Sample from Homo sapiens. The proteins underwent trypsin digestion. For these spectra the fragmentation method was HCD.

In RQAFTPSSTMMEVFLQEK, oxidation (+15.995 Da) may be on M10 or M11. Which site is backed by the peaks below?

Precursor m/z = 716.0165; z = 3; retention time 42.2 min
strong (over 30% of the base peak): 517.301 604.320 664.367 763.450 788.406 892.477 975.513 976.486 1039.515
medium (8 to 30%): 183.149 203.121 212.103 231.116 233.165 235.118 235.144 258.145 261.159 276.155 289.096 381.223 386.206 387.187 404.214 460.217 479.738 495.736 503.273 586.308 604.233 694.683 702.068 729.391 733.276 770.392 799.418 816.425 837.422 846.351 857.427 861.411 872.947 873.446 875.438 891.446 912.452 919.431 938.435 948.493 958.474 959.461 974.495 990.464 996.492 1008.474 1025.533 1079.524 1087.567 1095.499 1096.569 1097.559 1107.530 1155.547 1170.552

M11 accounts for y8 at 1039.515 and b10 at 1107.530, which M10 cannot do. The site turns out to be M11: RQAFTPSSTMM[Oxidation]EVFLQEK.

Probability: 99%
Interpreted peaks: b5 604.32; y5 664.37; b9 976.49; b7 788.41; y7 892.48; y8 1039.52; y4 517.30; y8-CH4SO 975.51; b10 1107.53; b9-H2O 958.47; b8-H2O 857.43; y3 404.21; internal-FL-CO 233.17; b4 503.27; b5-H2O 586.31; y3-H2O 386.21; b9-H2O++ 479.74; a9 948.49; b8 875.44; y3-NH3 387.19; y2 276.16; a10 1079.52; b9-NH3 959.46; precursor-CH4SO+++ 694.68; b7-H2O 770.39; y2-H2O 258.15; y9 1170.55; internal-FL 261.16